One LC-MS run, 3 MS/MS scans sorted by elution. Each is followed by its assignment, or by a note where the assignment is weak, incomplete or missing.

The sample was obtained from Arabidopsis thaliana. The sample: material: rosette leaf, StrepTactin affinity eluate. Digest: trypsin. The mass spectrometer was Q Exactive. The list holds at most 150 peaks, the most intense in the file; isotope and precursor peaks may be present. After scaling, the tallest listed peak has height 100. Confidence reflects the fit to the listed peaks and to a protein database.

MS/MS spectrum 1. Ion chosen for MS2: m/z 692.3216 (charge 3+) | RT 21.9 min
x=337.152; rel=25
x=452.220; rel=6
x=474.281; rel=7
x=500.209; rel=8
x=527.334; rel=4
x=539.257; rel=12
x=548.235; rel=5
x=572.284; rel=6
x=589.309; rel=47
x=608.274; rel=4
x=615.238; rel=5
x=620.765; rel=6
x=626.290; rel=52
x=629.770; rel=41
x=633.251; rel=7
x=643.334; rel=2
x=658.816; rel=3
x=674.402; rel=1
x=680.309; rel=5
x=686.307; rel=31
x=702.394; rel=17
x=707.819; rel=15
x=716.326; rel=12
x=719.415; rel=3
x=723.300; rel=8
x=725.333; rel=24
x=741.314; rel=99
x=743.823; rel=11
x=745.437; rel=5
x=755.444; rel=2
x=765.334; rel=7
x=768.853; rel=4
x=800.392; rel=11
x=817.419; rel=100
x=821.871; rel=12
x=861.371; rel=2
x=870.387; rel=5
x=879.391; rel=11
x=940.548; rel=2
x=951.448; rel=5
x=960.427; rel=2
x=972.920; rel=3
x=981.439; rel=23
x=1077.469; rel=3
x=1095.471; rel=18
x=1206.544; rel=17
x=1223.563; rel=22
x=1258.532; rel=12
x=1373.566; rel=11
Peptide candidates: none found

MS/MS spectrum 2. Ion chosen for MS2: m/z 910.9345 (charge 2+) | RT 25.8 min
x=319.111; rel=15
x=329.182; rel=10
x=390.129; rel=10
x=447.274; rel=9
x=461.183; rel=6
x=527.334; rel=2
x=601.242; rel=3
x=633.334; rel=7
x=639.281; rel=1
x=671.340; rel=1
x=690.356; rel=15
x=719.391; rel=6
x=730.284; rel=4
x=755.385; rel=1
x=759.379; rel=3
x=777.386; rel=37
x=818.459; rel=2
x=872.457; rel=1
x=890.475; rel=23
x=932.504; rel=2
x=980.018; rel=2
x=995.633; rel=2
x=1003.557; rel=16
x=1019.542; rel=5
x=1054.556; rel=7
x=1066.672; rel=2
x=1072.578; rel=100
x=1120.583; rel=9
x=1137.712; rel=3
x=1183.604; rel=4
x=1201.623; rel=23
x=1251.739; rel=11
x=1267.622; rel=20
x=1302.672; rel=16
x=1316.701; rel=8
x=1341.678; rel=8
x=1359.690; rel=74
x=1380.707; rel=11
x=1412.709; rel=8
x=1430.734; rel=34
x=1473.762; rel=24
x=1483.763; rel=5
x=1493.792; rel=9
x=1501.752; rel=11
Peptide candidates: unknown
A peptide near this m/z would explain some peaks: NTLLIM[Oxidation]TSNVGSSVIEK/2 at m/z 911.48, with b3+ 329.182, y7+ 719.391, y8+ 818.459, y9+ 932.504, y10+ 1019.542, y11+ 1120.583, y12+ 1267.622, y13+ 1380.707, y14+ 1493.792

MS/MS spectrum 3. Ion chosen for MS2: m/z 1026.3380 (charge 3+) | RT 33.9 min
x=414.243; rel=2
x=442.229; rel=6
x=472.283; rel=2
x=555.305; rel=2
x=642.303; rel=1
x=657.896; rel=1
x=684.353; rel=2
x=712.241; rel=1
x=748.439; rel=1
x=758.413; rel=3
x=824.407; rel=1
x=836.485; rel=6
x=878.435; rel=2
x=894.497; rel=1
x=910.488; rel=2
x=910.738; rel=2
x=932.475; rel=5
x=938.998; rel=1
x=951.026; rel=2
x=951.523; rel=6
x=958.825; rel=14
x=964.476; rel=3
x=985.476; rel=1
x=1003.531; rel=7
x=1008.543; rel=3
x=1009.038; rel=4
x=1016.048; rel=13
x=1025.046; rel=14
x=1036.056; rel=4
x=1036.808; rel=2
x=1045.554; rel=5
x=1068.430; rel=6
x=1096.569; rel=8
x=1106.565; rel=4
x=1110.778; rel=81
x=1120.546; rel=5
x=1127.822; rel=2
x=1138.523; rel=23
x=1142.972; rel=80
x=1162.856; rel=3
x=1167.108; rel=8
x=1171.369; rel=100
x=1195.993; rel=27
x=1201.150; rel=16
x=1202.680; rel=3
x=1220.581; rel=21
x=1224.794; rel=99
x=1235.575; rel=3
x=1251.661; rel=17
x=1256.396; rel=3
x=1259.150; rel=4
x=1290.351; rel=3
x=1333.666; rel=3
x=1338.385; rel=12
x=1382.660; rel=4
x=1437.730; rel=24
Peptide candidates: not identified